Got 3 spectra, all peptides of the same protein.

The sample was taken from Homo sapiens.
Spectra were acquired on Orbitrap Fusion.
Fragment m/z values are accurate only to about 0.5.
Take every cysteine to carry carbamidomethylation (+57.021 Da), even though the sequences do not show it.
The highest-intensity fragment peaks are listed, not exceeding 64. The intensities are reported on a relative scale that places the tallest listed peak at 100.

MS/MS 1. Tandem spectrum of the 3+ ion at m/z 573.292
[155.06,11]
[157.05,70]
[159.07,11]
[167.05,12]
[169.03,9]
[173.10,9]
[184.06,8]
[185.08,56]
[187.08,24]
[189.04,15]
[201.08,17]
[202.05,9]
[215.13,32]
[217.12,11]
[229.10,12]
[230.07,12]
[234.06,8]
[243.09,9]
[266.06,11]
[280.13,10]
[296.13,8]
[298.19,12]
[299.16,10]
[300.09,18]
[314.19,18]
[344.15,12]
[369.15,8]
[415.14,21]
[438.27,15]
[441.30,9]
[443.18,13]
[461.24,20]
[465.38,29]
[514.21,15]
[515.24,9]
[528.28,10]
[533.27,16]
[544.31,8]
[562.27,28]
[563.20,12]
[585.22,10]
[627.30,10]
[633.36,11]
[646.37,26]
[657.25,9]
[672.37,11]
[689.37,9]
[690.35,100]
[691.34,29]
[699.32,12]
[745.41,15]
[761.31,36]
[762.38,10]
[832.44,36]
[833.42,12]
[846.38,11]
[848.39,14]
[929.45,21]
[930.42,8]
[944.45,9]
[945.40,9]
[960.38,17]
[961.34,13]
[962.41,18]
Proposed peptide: VDVEALENSAGATYIR[+10.0083] 99%
Fragment annotation:
[155.06,11] "?"
[157.05,70] "?"
[159.07,11] "?"
[167.05,12] "y1-H2O"
[169.03,9] "?"
[173.10,9] "?"
[184.06,8] "?"
[185.08,56] "y1"
[187.08,24] "a2"
[189.04,15] "?"
[201.08,17] "?"
[202.05,9] "?"
[215.13,32] "b2"
[217.12,11] "?"
[229.10,12] "?"
[230.07,12] "?"
[234.06,8] "?"
[243.09,9] "?"
[266.06,11] "?"
[280.13,10] "y2-H2O"
[296.13,8] "b3-H2O"
[298.19,12] "y2"
[299.16,10] "?"
[300.09,18] "?"
[314.19,18] "b3"
[344.15,12] "?"
[369.15,8] "?"
[415.14,21] "a4"
[438.27,15] "?"
[441.30,9] "?"
[443.18,13] "b4"
[461.24,20] "y3"
[465.38,29] "?"
[514.21,15] "b5"
[515.24,9] "?"
[528.28,10] "?"
[533.27,16] "?"
[544.31,8] "y4-H2O"
[562.27,28] "y4"
[563.20,12] "y4 13C"
[585.22,10] "?"
[627.30,10] "b6"
[633.36,11] "y5"
[646.37,26] "?"
[657.25,9] "?"
[672.37,11] "y6-H2O"
[689.37,9] "?"
[690.35,100] "y6"
[691.34,29] "y6 13C"
[699.32,12] "?"
[745.41,15] "?"
[761.31,36] "y7"
[762.38,10] "y7 13C"
[832.44,36] "?"
[833.42,12] "?"
[846.38,11] "?"
[848.39,14] "y8"
[929.45,21] "?"
[930.42,8] "?"
[944.45,9] "?"
[945.40,9] "?"
[960.38,17] "?"
[961.34,13] "?"
[962.41,18] "y9"

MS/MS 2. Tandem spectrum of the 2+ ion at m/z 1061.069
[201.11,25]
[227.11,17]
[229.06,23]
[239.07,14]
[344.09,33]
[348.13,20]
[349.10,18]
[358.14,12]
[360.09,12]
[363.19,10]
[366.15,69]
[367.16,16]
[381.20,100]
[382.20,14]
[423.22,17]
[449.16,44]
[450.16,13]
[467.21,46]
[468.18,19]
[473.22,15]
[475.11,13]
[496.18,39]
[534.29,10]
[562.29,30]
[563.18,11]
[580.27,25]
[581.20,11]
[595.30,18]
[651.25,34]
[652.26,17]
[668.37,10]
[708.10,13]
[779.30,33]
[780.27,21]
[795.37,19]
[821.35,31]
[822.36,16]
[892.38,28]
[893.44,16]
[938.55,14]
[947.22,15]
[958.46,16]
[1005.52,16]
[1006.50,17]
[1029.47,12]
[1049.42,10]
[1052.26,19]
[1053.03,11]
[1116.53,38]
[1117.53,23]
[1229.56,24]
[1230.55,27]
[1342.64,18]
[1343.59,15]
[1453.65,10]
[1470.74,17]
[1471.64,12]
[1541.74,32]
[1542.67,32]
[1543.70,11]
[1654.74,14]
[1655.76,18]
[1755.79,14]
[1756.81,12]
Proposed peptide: DIHTLAQLISAYSLVDPEK[+8.0142] 99%
Fragment annotation:
[201.11,25] "a2"
[227.11,17] "?"
[229.06,23] "b2"
[239.07,14] "?"
[344.09,33] "?"
[348.13,20] "b3-H2O"
[349.10,18] "?"
[358.14,12] "?"
[360.09,12] "?"
[363.19,10] "y3-H2O"
[366.15,69] "b3"
[367.16,16] "b3 13C"
[381.20,100] "y3"
[382.20,14] "y3 13C"
[423.22,17] "?"
[449.16,44] "b4-H2O"
[450.16,13] "b4-H2O 13C"
[467.21,46] "b4"
[468.18,19] "b4 13C"
[473.22,15] "?"
[475.11,13] "?"
[496.18,39] "y4"
[534.29,10] "?"
[562.29,30] "b5-H2O"
[563.18,11] "b5-H2O 13C"
[580.27,25] "b5"
[581.20,11] "b5 13C"
[595.30,18] "y5"
[651.25,34] "b6"
[652.26,17] "b6 13C"
[668.37,10] "?"
[708.10,13] "?"
[779.30,33] "b7"
[780.27,21] "b7 13C"
[795.37,19] "y7"
[821.35,31] "?"
[822.36,16] "?"
[892.38,28] "b8"
[893.44,16] "b8 13C"
[938.55,14] "?"
[947.22,15] "y17++"
[958.46,16] "y8"
[1005.52,16] "b9"
[1006.50,17] "?"
[1029.47,12] "y9"
[1049.42,10] "?"
[1052.26,19] "precursor-H2O++"
[1053.03,11] "?"
[1116.53,38] "y10"
[1117.53,23] "y10 13C"
[1229.56,24] "y11"
[1230.55,27] "?"
[1342.64,18] "y12"
[1343.59,15] "y12 13C"
[1453.65,10] "?"
[1470.74,17] "y13"
[1471.64,12] "y13 13C"
[1541.74,32] "y14"
[1542.67,32] "y14 13C"
[1543.70,11] "?"
[1654.74,14] "y15"
[1655.76,18] "y15 13C"
[1755.79,14] "y16"
[1756.81,12] "y16 13C"

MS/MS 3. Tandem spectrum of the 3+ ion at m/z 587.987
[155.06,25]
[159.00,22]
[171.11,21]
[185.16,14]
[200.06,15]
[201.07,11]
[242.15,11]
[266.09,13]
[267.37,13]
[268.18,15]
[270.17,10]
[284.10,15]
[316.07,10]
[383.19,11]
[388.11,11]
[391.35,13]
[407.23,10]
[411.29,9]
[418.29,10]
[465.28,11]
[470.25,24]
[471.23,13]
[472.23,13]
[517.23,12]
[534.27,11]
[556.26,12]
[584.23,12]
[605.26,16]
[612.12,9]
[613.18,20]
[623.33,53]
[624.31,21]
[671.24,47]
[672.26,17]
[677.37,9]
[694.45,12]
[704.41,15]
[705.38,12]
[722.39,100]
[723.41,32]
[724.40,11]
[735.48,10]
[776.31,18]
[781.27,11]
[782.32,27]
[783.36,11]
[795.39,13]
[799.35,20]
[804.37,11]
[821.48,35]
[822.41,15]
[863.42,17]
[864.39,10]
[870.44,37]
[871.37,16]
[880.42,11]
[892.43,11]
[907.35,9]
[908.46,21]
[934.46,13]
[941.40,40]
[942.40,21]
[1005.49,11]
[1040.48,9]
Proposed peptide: K[+8.0142]TNLSAVVAAQSNWEK[+8.0142] 99%
Fragment annotation:
[155.06,25] "y1"
[159.00,22] "W immonium"
[171.11,21] "?"
[185.16,14] "?"
[200.06,15] "?"
[201.07,11] "?"
[242.15,11] "?"
[266.09,13] "y2-H2O"
[267.37,13] "?"
[268.18,15] "?"
[270.17,10] "?"
[284.10,15] "y2"
[316.07,10] "?"
[383.19,11] "?"
[388.11,11] "?"
[391.35,13] "?"
[407.23,10] "?"
[411.29,9] "b8++"
[418.29,10] "?"
[465.28,11] "b4"
[470.25,24] "y3"
[471.23,13] "?"
[472.23,13] "?"
[517.23,12] "?"
[534.27,11] "b5-H2O"
[556.26,12] "?"
[584.23,12] "y4"
[605.26,16] "?"
[612.12,9] "?"
[613.18,20] "?"
[623.33,53] "b6"
[624.31,21] "b6 13C"
[671.24,47] "y5"
[672.26,17] "y5 13C"
[677.37,9] "?"
[694.45,12] "?"
[704.41,15] "b7-H2O"
[705.38,12] "?"
[722.39,100] "b7"
[723.41,32] "b7 13C"
[724.40,11] "?"
[735.48,10] "?"
[776.31,18] "?"
[781.27,11] "?"
[782.32,27] "y6-NH3"
[783.36,11] "y6-NH3 13C"
[795.39,13] "b15-H2O++"
[799.35,20] "y6"
[804.37,11] "b15++ or y15-H2O++"
[821.48,35] "b8"
[822.41,15] "b8 13C"
[863.42,17] "?"
[864.39,10] "?"
[870.44,37] "y7"
[871.37,16] "y7 13C"
[880.42,11] "?"
[892.43,11] "b9"
[907.35,9] "?"
[908.46,21] "?"
[934.46,13] "?"
[941.40,40] "y8"
[942.40,21] "y8 13C"
[1005.49,11] "?"
[1040.48,9] "y9"

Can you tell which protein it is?
Signal recognition particle subunit SRP72 (SRP72, O76094).

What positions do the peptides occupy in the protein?
KTNLSAVVAAQSNWEK (148-163), DIHTLAQLISAYSLVDPEK (480-498), VDVEALENSAGATYIR (516-531).

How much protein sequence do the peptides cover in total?
The sequence coverage is 51 of 671 residues, equal to 8%.